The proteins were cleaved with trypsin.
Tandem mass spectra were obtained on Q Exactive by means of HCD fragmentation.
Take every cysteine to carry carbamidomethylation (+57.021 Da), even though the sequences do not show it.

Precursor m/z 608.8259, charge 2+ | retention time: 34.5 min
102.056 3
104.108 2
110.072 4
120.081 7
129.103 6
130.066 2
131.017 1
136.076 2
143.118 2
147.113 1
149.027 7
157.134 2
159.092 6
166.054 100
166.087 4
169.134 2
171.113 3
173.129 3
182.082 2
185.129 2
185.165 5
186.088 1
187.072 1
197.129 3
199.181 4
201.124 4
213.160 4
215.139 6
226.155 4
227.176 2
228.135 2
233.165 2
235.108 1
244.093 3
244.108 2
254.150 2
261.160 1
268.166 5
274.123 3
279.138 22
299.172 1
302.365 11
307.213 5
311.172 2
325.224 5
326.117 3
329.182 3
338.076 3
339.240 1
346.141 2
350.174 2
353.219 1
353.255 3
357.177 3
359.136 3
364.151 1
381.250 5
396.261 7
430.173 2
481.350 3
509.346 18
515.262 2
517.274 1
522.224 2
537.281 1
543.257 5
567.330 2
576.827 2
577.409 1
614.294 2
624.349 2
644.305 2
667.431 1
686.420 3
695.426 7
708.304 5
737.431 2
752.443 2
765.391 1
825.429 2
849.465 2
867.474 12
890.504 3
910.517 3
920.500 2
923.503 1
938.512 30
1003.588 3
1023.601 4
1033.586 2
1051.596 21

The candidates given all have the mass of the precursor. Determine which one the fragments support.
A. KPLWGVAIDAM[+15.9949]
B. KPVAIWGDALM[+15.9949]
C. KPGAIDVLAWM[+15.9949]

KPVAIWGDALM[+15.9949], option B.

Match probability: 0.99
Explained peaks:
| m/z | ion |
|---|---|
| 166.05 | y1 |
| 279.14 | y2 |
| 350.17 | y3 |
| 522.22 | y5 |
| 708.30 | y6 |
| 226.16 | b2 |
| 325.22 | b3 |
| 396.26 | b4 |
| 509.35 | b5 |
| 695.43 | b6 |
| 752.44 | b7 |
| 867.47 | b8 |
| 938.51 | b9 |
| 1051.60 | b10 |
| 102.06 | y1-CH4SO |
| 215.14 | y2-CH4SO |
| 644.31 | y6-CH4SO |
| 307.21 | b3-H2O |
| 849.47 | b8-H2O |
| 920.50 | b9-H2O |
| 1033.59 | b10-H2O |
| 481.35 | a5 |
| 667.43 | a6 |
| 910.52 | a9 |
| 1023.60 | a10 |
| 576.83 | precursor-CH4SO++ |
| 143.12 | int(VA-CO) |
| 157.13 | int(AI-CO) |
| 169.13 | int(PV-CO) |
| 171.11 | int(VA) |
| 185.13 | int(AI) |
| 187.07 | int(DA) |
| 197.13 | int(PV) |
| 244.09 | int(GDA) |
| 244.11 | int(WG) |
| 268.17 | int(PVA) |
| 357.18 | int(GDAL) |
| 359.14 | int(WGD) |
| 381.25 | int(PVAI) |
| 430.17 | int(WGDA) |
| 567.33 | int(PVAIW) |
| 624.35 | int(PVAIWG) |
| 159.09 | Imm-W |